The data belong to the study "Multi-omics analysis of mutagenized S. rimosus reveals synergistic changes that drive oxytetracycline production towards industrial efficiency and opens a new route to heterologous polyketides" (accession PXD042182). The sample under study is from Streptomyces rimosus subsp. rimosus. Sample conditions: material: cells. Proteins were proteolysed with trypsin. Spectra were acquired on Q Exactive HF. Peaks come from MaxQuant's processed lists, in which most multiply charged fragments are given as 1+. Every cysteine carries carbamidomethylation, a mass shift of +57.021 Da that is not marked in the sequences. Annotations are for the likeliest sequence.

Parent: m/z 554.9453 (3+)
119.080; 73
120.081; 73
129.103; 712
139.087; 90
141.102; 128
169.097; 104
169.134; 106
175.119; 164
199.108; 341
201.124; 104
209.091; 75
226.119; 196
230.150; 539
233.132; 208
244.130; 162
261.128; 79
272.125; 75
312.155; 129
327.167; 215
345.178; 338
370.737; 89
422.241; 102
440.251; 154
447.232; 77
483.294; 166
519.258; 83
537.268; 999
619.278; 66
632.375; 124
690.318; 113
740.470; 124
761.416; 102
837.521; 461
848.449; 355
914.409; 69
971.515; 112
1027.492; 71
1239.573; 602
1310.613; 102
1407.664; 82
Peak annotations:
175.119,y(1)
447.232,y(5)
619.278,y(7)
690.318,y(8)
914.409,y(10)
1027.492,y(11)
1239.573,y(13)
1310.613,y(14)
1407.664,y(15)
ID: AALPAPDLSHAGDGTGGR
Assignment confidence: 99%
Close rivals: -
Chemical formula: C69H111N23O25 | Theoretical neutral mass: 1661.8121 Da | Mass error: +1.2 ppm | Explained intensity: 17% | Backbone bonds with an ion: 9 of 17 | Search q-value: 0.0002 | Protein: Tyrocidine synthase 3 (tycC3, A0ABY3YY77) | Neutral mass: 1661.814 Da | Order not shown by the fragments: A1-L3, P6-D7, S9-H10, G12-D13, G14-G17